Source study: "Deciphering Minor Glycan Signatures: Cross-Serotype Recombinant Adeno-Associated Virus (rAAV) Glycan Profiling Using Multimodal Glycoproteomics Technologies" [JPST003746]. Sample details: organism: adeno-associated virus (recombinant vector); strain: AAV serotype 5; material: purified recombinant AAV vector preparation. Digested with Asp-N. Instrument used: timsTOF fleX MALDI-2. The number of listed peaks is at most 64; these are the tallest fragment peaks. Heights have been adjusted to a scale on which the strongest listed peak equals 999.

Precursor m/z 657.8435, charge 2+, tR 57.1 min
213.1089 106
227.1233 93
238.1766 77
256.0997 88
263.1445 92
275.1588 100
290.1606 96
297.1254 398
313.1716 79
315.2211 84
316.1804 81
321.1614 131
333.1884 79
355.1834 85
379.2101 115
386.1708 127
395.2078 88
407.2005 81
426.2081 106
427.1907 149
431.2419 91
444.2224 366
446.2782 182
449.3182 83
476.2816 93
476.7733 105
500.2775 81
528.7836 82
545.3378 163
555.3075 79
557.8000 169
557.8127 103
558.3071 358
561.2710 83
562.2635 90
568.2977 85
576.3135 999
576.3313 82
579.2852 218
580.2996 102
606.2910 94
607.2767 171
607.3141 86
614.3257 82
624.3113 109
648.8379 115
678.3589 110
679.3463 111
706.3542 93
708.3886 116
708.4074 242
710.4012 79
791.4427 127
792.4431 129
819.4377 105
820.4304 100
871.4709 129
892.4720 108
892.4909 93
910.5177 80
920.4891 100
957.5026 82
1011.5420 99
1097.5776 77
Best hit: AESRYVLTGRY (99%)
Modifications: none
Formula: C58H91N17O18
Precursor mass error: -0.3 ppm
Explained intensity: 32%
Measured neutral mass: 1313.672 Da
Residues whose order the peaks leave open: A1-E2, S3-R4, G9-Y11
Assigned peaks:
213.1089 106 ?
227.1233 93 ?
238.1766 77 ?
256.0997 88 ?
263.1445 92 ?
275.1588 100 ?
290.1606 96 ?
297.1254 398 ?
313.1716 79 ?
315.2211 84 ?
316.1804 81 ?
321.1614 131 y2-NH3
333.1884 79 ?
355.1834 85 ?
379.2101 115 ?
386.1708 127 ?
395.2078 88 y3
407.2005 81 ?
426.2081 106 b4-H2O
427.1907 149 b4-NH3
431.2419 91 ?
444.2224 366 b4
446.2782 182 ?
449.3182 83 ?
476.2816 93 ?
476.7733 105 ?
500.2775 81 ?
528.7836 82 ?
545.3378 163 ?
555.3075 79 ?
557.8000 169 y9²⁺
557.8127 103 ?
558.3071 358 b10-H2O²⁺
561.2710 83 ?
562.2635 90 ?
568.2977 85 ?
576.3135 999 ?
576.3313 82 ?
579.2852 218 ?
580.2996 102 ?
606.2910 94 ?
607.2767 171 ?
607.3141 86 ?
614.3257 82 ?
624.3113 109 ?
648.8379 115 p-H2O²⁺
678.3589 110 a6
679.3463 111 ?
706.3542 93 b6
708.3886 116 ?
708.4074 242 y6
710.4012 79 ?
791.4427 127 a7
792.4431 129 a7 M+1
819.4377 105 b7
820.4304 100 ?
871.4709 129 y7
892.4720 108 ?
892.4909 93 a8
910.5177 80 ?
920.4891 100 b8
957.5026 82 ?
1011.5420 99 ?
1097.5776 77 y9-NH3